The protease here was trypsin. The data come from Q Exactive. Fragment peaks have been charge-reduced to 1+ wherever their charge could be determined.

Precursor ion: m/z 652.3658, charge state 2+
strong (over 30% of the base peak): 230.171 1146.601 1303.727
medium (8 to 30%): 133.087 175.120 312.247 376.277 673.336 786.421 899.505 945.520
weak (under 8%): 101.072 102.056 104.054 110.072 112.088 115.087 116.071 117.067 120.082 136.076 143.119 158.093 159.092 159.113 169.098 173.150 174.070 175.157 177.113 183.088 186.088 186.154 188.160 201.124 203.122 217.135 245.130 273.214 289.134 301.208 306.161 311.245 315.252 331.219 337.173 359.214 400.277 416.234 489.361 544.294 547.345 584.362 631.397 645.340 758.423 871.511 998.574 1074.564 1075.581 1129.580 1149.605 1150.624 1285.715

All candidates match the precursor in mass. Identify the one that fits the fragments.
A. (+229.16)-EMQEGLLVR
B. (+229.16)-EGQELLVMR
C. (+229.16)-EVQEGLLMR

(B)
Matched b and y fragment ions: 3 for A, 11 for B and 5 for C.

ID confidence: 99%
Fragment matches:
101.072: Imm-Q
102.056: Imm-E
104.054: Imm-M
112.088: Imm-R-NH3
158.093: y1-NH3
175.120: y1
230.171: tag ion
289.134: y2-NH3
306.161: y2
331.219: a1
359.214: b1
416.234: b2
544.294: b3
631.397: y5
645.340: a4
673.336: b4
758.423: a5
786.421: b5
871.511: a6
899.505: b6
945.520: y8
998.574: b7
1303.727: p